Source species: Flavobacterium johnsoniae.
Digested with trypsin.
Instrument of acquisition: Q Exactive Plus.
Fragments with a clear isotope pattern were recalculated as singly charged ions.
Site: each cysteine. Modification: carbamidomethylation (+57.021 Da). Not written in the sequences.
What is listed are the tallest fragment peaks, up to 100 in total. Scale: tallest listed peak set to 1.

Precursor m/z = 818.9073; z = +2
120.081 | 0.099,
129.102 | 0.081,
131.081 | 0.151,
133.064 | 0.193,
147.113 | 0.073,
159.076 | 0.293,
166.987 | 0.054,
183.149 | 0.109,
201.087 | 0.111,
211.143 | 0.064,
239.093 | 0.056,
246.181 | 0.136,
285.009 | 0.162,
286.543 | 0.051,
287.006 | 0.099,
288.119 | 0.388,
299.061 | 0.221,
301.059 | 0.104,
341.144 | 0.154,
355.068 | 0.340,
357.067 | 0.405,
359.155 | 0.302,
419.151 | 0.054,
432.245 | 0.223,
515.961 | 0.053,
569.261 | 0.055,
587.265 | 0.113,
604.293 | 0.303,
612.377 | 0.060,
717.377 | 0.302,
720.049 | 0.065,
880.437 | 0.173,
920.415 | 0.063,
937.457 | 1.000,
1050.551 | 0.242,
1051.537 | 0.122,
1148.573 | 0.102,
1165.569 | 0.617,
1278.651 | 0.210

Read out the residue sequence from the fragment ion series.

The precursor ion (m/z 818.9073, charge 2+) has a neutral mass of 1635.800 Da.

From a start of water plus a proton (19.018), the y ions read from the C-terminal end:
y1 147.113: +128.095 = K
y2 246.181: +99.068 = V
y? 432.245: +186.064 = a gap consistent with W, or A + D, or E + G
y? 604.293: +172.048 = a gap consistent with D + G
y? 717.377: +113.084 = L/I
y? 880.437: +163.060 = Y
y? 937.457: +57.020 = G
y? 1050.551: +113.094 = L/I
y? 1165.569: +115.018 = D
y? 1278.651: +113.082 = L/I
Step from the final y ion to the whole peptide (MH+): 358.16 = an unassigned stretch

With a proton (1.007) as the starting point, the b ladder from the N-terminus reads:
b2 159.076: +158.069 = a gap consistent with A + S, or G + T
b3 288.119: +129.043 = E
b4 359.155: +71.036 = A
b6 587.265: +228.110 = a gap consistent with D + L/I, or E + V, or M + P

What the steps support is [gap 158.069]EALDLGYL[gap 172.048][gap 186.064]VK; they leave the rest open. L = Leu or Ile.

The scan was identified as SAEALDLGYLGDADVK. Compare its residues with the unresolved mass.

SA weighs 158.069, for the gap of 158.069.
GD weighs 172.048, for the gap of 172.048.
AD weighs 186.064, for the gap of 186.064.
Calculated mass 1635.799 Da; observed 1635.800 Da.

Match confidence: almost certain
What each peak is: y1 147.113, y2 246.181, y4 432.245, y6 604.293, y7 717.377, y8 880.437, y9 937.457, y10 1050.551, y11 1165.569, y12 1278.651, b2 159.076, b3 288.119, b4 359.155, b6 587.265, y1-H2O 129.102, b4-H2O 341.144, b6-H2O 569.261, a2 131.081, int. AE 201.087